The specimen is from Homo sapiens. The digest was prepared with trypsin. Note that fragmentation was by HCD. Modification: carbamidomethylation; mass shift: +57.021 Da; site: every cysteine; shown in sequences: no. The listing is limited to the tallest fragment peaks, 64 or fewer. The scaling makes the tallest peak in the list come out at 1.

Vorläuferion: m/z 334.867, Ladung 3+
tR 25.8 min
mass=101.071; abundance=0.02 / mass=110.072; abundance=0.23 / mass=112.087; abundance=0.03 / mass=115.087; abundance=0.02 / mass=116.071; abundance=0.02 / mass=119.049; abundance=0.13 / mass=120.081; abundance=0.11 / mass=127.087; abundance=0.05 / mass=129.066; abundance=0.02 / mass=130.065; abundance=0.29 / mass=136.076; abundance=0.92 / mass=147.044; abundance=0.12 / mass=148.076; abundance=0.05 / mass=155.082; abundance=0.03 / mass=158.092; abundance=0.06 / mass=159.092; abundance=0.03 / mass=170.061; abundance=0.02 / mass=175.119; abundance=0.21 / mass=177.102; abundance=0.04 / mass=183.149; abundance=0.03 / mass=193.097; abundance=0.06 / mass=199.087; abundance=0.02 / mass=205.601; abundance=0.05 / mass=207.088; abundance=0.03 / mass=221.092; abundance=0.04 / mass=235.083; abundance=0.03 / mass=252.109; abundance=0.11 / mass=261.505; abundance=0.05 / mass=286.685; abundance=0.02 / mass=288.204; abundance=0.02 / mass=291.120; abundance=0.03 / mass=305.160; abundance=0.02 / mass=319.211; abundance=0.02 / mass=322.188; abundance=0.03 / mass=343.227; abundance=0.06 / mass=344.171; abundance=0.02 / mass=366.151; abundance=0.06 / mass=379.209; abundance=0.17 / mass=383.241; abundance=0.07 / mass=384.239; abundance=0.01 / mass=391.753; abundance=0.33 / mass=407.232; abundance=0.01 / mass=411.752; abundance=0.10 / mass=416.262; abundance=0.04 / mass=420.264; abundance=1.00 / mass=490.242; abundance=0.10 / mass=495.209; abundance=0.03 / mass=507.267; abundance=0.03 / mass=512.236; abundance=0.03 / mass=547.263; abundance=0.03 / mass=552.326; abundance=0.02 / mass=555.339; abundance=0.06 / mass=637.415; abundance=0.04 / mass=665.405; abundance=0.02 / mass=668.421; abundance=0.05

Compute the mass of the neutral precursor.
Neutral mass = 3 × (m/z − 1.00728) = 1001.579 Da.

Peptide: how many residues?
It contains 8 residues.

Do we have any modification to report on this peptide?
No, nothing to report.

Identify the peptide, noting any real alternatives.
{"YGPIRQIR": 0.99}

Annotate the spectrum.
* 101.071 = immonium Q
* 112.087 = immonium R-NH3
* 127.087 = GP-CO internal
* 136.076 = immonium Y
* 155.082 = GP internal
* 158.092 = y1-NH3
* 175.119 = y1
* 193.097 = a2
* 221.092 = b2
* 261.505 = y6(3+)
* 286.685 = y4(2+)
* 288.204 = y2
* 343.227 = y5(2+)
* 383.241 = y6-NH3(2+)
* 391.753 = y6(2+)
* 411.752 = y7-NH3(2+)
* 416.262 = y3
* 420.264 = y7(2+)
* 555.339 = y4-NH3
* 668.421 = y5-NH3